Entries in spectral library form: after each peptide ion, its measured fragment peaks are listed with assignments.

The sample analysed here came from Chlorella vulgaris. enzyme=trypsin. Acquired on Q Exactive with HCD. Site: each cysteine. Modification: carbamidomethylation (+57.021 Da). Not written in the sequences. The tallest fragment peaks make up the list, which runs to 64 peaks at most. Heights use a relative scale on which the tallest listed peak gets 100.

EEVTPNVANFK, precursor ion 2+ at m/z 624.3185
[
101.071 [18]
102.055 [34] = a1
110.071 [15]
115.087 [11]
120.081 [27] = F immonium
127.086 [9]
129.066 [16]
129.102 [89] = y1-H2O
130.050 [10]
130.065 [9]
130.087 [21] = y1-NH3
136.076 [32]
141.102 [9]
143.118 [11] = VA-CO internal
147.113 [33] = y1
155.082 [10]
159.076 [9]
167.081 [11]
169.097 [9]
171.113 [13] = VA internal
171.149 [48]
173.092 [9]
173.128 [20] = VT-CO internal
175.119 [24]
186.088 [11] = AN internal
187.072 [9]
195.076 [12]
199.144 [20]
201.087 [12]
201.123 [43] = VT internal
212.103 [38] = PN internal
213.087 [20]
228.171 [19]
231.097 [48] = a2
241.082 [29] = b2-H2O
259.092 [64] = b2
294.182 [12] = y2
311.171 [17] = PNV internal
312.153 [22]
340.150 [17] = b3-H2O
354.178 [11]
358.160 [10] = b3
382.208 [10] = PNVA internal
395.217 [33] = y7++
408.224 [21] = y3
441.198 [24] = b4-H2O
479.267 [23]
496.251 [9] = PNVAN internal
578.330 [17] = y5
616.314 [11]
643.313 [10]
692.373 [17] = y6
707.829 [11]
746.341 [11]
789.426 [100] = y7
835.406 [12]
850.478 [15]
860.477 [13]
875.412 [10]
890.472 [33] = y8
934.475 [10]
989.536 [28] = y9
1046.529 [16]
1047.540 [19]
]
Estimated confidence: confident

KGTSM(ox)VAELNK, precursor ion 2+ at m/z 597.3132
[
101.071 [16]
102.055 [12] = E immonium
120.081 [14]
129.102 [100] = y1-H2O
130.086 [29] = y1-NH3
131.082 [10]
136.076 [79]
141.102 [8]
143.118 [29]
147.113 [33] = y1
158.092 [9]
159.077 [10]
169.097 [8] = b2-NH3
169.133 [19]
171.112 [15]
175.119 [18]
187.071 [8]
195.076 [9]
196.061 [12]
197.129 [14]
213.087 [9]
216.098 [10]
226.118 [17]
244.129 [11] = y2-NH3
249.123 [11]
259.071 [16]
261.155 [21] = y2
265.118 [47]
275.103 [15]
277.085 [12]
293.113 [37]
358.142 [12]
374.240 [9] = y3
375.199 [8]
404.225 [18]
406.228 [12]
422.156 [21]
427.161 [11]
435.159 [26]
436.167 [78]
517.189 [17]
532.283 [21]
556.804 [9]
565.316 [32] = precursor-CH4SO++
574.319 [31] = y5
577.254 [13]
643.319 [10]
660.340 [32]
676.325 [17]
691.348 [8] = b7
703.358 [10]
747.364 [20]
756.395 [11]
773.424 [22]
818.400 [36]
820.389 [25] = b8
902.468 [35]
905.452 [9]
917.482 [16]
933.457 [12]
995.419 [13]
1001.507 [12]
1031.508 [9]
1048.494 [10] = y10-NH3
]
Estimated confidence: confident